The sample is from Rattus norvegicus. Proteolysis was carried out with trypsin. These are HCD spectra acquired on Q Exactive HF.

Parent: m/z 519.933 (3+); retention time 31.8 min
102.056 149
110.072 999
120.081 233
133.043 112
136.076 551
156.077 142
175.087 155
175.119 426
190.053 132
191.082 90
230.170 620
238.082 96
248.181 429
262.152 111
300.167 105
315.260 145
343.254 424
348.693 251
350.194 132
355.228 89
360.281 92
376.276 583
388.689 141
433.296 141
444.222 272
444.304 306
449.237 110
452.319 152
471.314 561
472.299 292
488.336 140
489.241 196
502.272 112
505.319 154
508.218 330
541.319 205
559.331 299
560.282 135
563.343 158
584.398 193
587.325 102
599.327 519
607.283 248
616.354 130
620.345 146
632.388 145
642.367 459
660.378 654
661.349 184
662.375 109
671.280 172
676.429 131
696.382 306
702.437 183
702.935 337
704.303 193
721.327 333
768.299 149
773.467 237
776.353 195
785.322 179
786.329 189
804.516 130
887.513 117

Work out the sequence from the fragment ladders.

The precursor ion (m/z 519.933, charge 3+) has a neutral mass of 1556.777 Da.

The y series is read from the C-terminus and starts from water plus a proton (19.018):
y1 175.119: +156.101 = R
y ion 508.218: +333.099 = possibly M(+15.99) + W (order not shown)
y ion 671.280: +163.062 = Y
y ion 785.322: +114.042 = N
Intact peptide (MH+) less the final y ion: 772.46 = a gap, left open

The b series is read from the N-terminus and starts from a proton (1.007):
b1 343.254: +342.247 = L/I with the terminal +229.16
b2 472.299: +129.045 = E
b3 559.331: +87.032 = S
b4 660.378: +101.047 = T
b5 773.467: +113.089 = L/I
b6 887.513: +114.046 = N

Sequence with mass gaps: [+229.1629]-LESTLNY{333.099}R. Leu and Ile weigh the same, so both are written L.

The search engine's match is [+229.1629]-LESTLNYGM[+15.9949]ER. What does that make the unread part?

GM[+15.9949]E weighs 333.099, for the gap of 333.099.
The peptide's calculated mass is 1556.771 Da.

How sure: 0.99
Ions assigned: 660.378 is b4 | 230.170 is whole tag | 136.076 is imm(Y) | 642.367 is b4-H2O | 175.119 is y1 | 343.254 is b1 | 721.327 is y6-CH4SO | 508.218 is y4 | 444.304 is a2 | 559.331 is b3 | 472.299 is b2 | 444.222 is y4-CH4SO | 607.283 is y5-CH4SO | 773.467 is b5 | 541.319 is b3-H2O | 785.322 is y6 | 671.280 is y5 | 102.056 is imm(E) | 768.299 is y6-NH3 | 315.260 is a1 | 887.513 is b6